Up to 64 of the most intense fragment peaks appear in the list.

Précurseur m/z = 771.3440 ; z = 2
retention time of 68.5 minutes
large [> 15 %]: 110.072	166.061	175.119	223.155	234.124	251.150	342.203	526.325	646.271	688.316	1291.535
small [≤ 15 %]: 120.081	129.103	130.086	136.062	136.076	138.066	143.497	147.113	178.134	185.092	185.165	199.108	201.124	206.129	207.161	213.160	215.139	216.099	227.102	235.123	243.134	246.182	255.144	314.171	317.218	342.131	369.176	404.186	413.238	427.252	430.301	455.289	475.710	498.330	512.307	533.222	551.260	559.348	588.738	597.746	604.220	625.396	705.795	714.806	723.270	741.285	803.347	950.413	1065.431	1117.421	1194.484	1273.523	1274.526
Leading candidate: LHPEDFDHFNDR 0.99
Modifications: none | Matched intensity: 61% | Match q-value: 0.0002 | Measured neutral mass: 1540.673 Da | Residues the ladder does not order: N10-D11
Annotation: 175.12: y1 | 404.19: y3 | 551.26: y4 | 688.32: y5 | 803.35: y6 | 950.41: y7 | 475.71: y7++ | 1065.43: y8 | 533.22: y8++ | 1194.48: y9 | 597.75: y9++ | 1291.54: y10 | 646.27: y10++ | 714.81: y11++ | 251.15: b2 | 588.74: y9-H2O++ | 1273.52: y10-H2O | 705.80: y11-H2O++ | 223.16: a2 | 199.11: int(PE-CO) | 227.10: int(PE) | 342.13: int(PED) | 741.29: int(PEDFDH) | 110.07: immonium H | 120.08: immonium F | 1274.53: y10-H2O isotope

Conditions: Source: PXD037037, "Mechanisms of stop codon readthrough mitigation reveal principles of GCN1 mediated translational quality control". The study's record names Caenorhabditis elegans and Homo sapiens. Proteins were digested with trypsin. The spectra come from Q Exactive HF, and fragmentation was by HCD.